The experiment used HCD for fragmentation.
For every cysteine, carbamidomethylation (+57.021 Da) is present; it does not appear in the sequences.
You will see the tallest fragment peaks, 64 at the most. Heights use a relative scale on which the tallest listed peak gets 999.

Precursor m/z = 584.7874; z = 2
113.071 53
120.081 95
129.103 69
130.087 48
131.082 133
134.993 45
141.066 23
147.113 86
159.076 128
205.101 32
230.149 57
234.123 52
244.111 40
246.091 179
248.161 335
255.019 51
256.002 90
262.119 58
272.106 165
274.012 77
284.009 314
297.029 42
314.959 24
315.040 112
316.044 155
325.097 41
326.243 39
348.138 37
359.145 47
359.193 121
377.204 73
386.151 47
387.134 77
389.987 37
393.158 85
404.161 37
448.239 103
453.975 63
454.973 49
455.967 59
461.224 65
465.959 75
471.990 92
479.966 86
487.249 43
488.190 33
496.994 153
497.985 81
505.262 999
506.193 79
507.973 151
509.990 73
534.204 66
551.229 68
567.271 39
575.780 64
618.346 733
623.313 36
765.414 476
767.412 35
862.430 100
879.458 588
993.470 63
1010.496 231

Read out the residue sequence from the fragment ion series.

Precursor: m/z 584.7874; charge: 2+; neutral mass: 1167.560 Da.

y ions read from the C-terminal end; the starting point is water plus a proton (19.018):
y1 147.113: +128.095 = K
y2 248.161: +101.048 = T
y3 377.204: +129.043 = E
y4 448.239: +71.035 = A
y5 505.262: +57.023 = G
y6 618.346: +113.084 = L/I
y7 765.414: +147.068 = F
y8 879.458: +114.044 = N
y9 1010.496: +131.038 = M
Whole peptide (MH+) minus the last y ion: 158.07 = a gap, perhaps A + S, or G + T

b fragments, read from the N-terminus, starting with one proton (1.007):
b2 159.076: +158.069 = a gap, perhaps A + S, or G + T
b4 404.161: +245.085 = a gap, perhaps M + N
b5 551.229: +147.068 = F

Sequence with mass gaps: {158.069}MNFLGAETK. L stands for leucine or isoleucine, which have the same mass.

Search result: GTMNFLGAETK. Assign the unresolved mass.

GT accounts for the 158.069 gap (calc. 158.069).
Calculated mass 1167.559 Da; observed 1167.560 Da.

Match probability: 99%
Identified fragments: 120.081 immonium F; 129.103 y1-H2O+; 130.087 y1-NH3+; 131.082 a2+; 141.066 b2-H2O+; 147.113 y1+; 159.076 b2+; 230.149 y2-H2O+; 246.091 internal MN; 248.161 y2+; 262.119 a3+; 272.106 b3-H2O+; 359.193 y3-H2O+; 377.204 y3+; 386.151 b4-H2O+; 387.134 b4-NH3+; 393.158 internal MNF; 404.161 b4+; 448.239 y4+; 487.249 y5-H2O+; 505.262 y5+; 534.204 b5-NH3+; 551.229 b5+; 575.780 p-H2O++; 618.346 y6+; 765.414 y7+; 862.430 y8-NH3+; 879.458 y8+; 993.470 y9-NH3+; 1010.496 y9+